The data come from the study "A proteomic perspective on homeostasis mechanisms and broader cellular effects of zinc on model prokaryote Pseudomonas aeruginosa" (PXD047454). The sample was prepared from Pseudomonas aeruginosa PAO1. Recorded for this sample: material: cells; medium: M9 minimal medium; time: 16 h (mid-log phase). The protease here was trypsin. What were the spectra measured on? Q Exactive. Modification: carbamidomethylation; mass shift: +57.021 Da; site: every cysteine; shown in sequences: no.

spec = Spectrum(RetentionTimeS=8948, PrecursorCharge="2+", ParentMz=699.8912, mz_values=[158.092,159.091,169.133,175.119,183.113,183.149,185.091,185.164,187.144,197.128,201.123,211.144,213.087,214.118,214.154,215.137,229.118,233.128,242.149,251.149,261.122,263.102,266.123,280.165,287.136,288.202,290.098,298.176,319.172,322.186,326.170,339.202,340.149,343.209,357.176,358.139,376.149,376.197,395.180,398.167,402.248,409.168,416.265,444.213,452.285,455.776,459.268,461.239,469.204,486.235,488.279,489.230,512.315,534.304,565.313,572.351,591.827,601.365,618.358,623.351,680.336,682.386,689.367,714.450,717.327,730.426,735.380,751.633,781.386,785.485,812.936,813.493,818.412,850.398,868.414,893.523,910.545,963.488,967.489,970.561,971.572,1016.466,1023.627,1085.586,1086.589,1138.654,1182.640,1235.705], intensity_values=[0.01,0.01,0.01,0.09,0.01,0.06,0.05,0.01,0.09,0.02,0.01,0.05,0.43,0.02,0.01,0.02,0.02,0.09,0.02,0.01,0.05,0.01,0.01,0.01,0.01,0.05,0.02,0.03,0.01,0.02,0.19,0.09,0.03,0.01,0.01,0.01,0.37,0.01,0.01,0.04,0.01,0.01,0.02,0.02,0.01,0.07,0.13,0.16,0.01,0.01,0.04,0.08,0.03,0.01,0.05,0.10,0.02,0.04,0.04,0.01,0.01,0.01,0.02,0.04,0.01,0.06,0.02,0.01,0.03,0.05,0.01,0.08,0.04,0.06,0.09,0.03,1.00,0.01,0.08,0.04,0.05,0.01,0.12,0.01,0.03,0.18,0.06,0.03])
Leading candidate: YPDLPIQIGGGIR
Reliability: almost certain, 99%
Other possibilities: -
Modified residues: none
Calculated mass: 1397.7667 Da
Share of listed intensity explained: 71%
Bond coverage: 10 of 12
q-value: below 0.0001
Source protein: 1-(5-phosphoribosyl)-5-[(5-phosphoribosylamino)methylideneamino] imidazole-4-carboxamide isomerase (hisA, Q9HU43)
Residues: 73-85
Taxon: Pseudomonas aeruginosa
Precursor neutral mass: 1397.768 Da
Ions assigned: 158.092 y1-NH3, 175.119 y1, 183.149 int LP-CO, 185.091 int PD-CO, 201.123 int DL-CO, 211.144 int LP, 213.087 int PD, 229.118 int DL, 233.128 a2, 261.122 b2, 288.202 y2, 326.170 int PDL, 339.202 int PIQ, 358.139 b3-H2O, 376.149 b3, 402.248 y4, 452.285 int LPIQ, 455.776 y9^2, 459.268 y5, 461.239 a4, 489.230 b4, 512.315 y10^2, 572.351 y6, 618.358 y12^2, 813.493 y8, 893.523 y9-NH3, 910.545 y9, 1023.627 y10, 1138.654 y11, 1235.705 y12
Probably co-isolated: QIDFVSSQEVVSTDFVGSR (3+, m/z 700.68): 242.149 b2, 319.172 y3, 357.176 b3, 680.336 y6, 781.386 y7, 868.414 y8